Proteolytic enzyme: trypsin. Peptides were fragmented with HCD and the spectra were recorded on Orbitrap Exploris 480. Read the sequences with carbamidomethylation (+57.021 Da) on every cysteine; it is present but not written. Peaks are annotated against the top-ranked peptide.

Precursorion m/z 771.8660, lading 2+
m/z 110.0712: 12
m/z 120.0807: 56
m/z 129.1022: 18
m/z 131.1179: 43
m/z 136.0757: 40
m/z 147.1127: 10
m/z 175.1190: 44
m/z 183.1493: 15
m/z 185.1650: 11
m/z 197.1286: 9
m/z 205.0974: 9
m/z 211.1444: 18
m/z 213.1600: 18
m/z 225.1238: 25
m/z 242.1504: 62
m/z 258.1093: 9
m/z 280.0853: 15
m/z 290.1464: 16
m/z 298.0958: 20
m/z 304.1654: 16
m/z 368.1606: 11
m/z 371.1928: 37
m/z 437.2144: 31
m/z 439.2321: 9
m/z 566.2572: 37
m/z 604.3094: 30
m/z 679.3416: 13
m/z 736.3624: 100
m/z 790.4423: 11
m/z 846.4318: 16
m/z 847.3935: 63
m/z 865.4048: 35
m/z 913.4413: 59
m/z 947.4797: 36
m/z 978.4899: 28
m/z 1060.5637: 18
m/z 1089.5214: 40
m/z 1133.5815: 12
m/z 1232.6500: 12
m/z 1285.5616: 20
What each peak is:
- 147.1127: y1
- 604.3094: y5
- 913.4413: y8
- 304.1654: b3
- 129.1022: a2
- 368.1606: internal-GFY
- 120.0807: imm. F
- 136.0757: imm. Y
Candidate: VGFYYPPDPSSWK (probable)
Calculated mass: 1541.7191 Da; Precursor mass error: -1.1 ppm; Intensity explained: 22%; Precursor neutral mass: 1541.717 Da; Residues the ladder does not order: V1-F3, P6-D8, P9-W12